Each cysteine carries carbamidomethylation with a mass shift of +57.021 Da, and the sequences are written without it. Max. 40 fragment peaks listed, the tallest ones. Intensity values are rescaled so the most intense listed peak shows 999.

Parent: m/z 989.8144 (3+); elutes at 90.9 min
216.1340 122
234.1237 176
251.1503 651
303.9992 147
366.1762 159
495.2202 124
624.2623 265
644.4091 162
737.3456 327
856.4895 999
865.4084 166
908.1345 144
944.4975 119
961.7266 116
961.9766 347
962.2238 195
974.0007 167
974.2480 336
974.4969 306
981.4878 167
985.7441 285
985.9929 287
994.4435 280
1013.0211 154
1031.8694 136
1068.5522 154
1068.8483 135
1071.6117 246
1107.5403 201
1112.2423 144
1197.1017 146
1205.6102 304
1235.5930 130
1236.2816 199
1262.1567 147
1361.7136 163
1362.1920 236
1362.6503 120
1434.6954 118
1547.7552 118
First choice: unidentified

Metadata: The sample is from Bos taurus. Recorded for this sample: material: hypothalamic arcuate nucleus. The peptides come from proteins digested with trypsin. Acquisition details: instrument Q Exactive HF, fragmentation HCD.